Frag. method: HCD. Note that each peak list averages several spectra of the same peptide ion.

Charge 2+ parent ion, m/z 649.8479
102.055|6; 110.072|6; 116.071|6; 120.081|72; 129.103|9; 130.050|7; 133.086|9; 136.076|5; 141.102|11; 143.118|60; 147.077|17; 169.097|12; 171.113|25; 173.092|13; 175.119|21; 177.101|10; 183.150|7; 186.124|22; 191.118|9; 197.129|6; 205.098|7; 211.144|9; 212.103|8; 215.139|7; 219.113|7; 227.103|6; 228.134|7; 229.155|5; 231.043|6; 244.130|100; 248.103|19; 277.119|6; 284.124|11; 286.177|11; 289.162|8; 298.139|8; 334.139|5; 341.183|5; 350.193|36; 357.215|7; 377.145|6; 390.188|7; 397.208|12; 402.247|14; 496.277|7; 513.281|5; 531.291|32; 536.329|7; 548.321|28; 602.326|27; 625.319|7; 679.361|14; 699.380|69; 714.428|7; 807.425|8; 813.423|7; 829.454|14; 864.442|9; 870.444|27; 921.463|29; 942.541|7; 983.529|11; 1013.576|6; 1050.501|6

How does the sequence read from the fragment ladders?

For the precursor at m/z 649.8479 in charge state 2+, the neutral mass is 1297.681 Da.

From a start of water plus a proton (19.018), the y ions read from the C-terminal end:
y1 175.119: +156.101 = R
y2 289.162: +114.043 = N
y3 402.247: +113.085 = L/I
y4 531.291: +129.044 = E
y5 602.326: +71.035 = A
y6 699.380: +97.054 = P
y7 813.423: +114.043 = N
y8 870.444: +57.021 = G
y9 983.529: +113.085 = L/I
Delta (MH+ - last y): 315.16 = an unresolved gap

Putting the steps together: [315.16 Da]LGNPAELNR. This is not a full sequence. Mass does not tell L from I, so L stands for either.

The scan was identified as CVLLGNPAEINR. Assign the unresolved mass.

315.16 Da is CVL, whose residues add up to 315.162.
Total: 1297.681 Da calculated, 1297.681 Da from the precursor.

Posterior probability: 99%
Fragment matches: 699.38: y6 | 350.19: y6^2+ | 531.29: y4 | 870.44: y8 | 602.33: y5 | 175.12: y1 | 402.25: y3 | 679.36: b7-H2O | 983.53: y9 | 298.14: PAE internal | 289.16: y2 | 813.42: y7 | 102.06: E immonium | 513.28: y4-H2O